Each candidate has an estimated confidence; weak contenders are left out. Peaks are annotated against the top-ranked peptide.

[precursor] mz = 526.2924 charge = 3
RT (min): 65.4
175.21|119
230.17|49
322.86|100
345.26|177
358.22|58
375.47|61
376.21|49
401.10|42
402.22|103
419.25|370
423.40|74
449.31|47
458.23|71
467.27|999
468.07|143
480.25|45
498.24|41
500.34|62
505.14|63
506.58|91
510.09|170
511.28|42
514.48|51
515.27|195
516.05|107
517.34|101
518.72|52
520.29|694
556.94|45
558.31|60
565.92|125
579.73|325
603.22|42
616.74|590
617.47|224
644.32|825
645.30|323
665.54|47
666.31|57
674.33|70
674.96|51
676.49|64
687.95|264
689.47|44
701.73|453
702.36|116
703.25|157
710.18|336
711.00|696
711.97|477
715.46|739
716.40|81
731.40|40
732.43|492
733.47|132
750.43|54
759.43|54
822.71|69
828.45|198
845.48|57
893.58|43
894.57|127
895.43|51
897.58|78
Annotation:
175.21	y1
322.86	b4(2+) or y5-18(2+)
345.26	b1
375.47	y6(2+)
402.22	b2
419.25	y3
449.31	b7-18(2+)
467.27	y8(2+)
515.27	b3
520.29	parent-18(3+)
558.31	y4-17
579.73	b9(2+)
616.74	y11(2+)
644.32	b4
645.30	b4 13C
701.73	b11(2+)
715.46	b5
716.40	b5 13C
731.40	y6-18
828.45	b6
845.48	y7-17
Peptide: (tmt)-DGIEALSSRPFR
Assignment confidence: 99%
PTMs: a TMT 6/10/11-plex tag on the N-terminus
Elemental formula: C66[13C]4H114N19[15N]O21
Calculated monoisotopic mass: 1575.8572 Da
Precursor error: -1.2 ppm
Intensity explained: 56%
Backbone bonds with an ion: 8 of 11
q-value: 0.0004
Protein: Ubiquitin carboxyl-terminal hydrolase 24 (USP24, Q9UPU5)
Position in protein: 1263-1274
Precursor neutral mass: 1575.855 Da

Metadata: The sample was prepared from Homo sapiens. Experimental condition: fraction: 2. The digestion used trypsin. Precursors were fragmented using CID; instrument: Orbitrap Fusion Lumos. Low-resolution MS/MS; allow 0.5 m/z on fragment masses.